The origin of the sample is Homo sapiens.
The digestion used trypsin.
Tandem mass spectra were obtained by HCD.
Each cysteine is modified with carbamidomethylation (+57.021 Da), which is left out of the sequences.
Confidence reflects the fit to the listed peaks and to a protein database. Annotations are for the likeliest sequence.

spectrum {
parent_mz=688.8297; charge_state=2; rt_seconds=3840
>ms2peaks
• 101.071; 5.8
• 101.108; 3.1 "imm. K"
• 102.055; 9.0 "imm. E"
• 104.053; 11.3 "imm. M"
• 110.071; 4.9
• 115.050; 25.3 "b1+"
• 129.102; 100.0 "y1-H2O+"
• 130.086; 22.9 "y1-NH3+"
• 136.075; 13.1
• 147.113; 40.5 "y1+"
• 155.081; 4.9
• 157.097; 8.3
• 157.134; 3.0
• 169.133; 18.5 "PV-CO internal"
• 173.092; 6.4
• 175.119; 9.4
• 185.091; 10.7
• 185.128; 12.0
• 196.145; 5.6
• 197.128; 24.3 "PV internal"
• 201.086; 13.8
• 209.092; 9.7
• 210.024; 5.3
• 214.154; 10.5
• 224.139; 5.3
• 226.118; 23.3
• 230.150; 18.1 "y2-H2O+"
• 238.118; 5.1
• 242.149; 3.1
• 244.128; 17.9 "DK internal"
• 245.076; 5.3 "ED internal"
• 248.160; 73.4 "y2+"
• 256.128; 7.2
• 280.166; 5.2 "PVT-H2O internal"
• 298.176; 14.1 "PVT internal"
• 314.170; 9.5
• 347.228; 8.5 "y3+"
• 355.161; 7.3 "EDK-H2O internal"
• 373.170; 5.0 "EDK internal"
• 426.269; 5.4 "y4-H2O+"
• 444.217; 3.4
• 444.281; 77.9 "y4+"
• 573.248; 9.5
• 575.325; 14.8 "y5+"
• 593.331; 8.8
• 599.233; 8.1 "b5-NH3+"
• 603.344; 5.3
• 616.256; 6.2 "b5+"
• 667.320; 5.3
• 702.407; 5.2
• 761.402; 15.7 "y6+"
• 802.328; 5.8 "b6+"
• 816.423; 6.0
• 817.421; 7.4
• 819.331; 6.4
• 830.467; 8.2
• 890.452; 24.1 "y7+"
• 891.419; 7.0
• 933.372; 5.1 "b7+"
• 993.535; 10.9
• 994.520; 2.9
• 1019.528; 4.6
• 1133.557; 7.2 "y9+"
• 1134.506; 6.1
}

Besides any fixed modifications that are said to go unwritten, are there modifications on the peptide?
Yes, this peptide has carbamylation on the N-terminus.

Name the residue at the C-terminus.
K, lysine.

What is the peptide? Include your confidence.
[Carbamyl]-AEDKEWMPVTK
Est. probability: 0.99
Not ruled out: n/a

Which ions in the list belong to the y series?
y1, y2, y3, y4, y5, y6, y7 and y9.

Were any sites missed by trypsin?
The number of missed sites is 1: after K4.

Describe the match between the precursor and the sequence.
With a calculated m/z of 688.8294, the error comes to +0.5 ppm.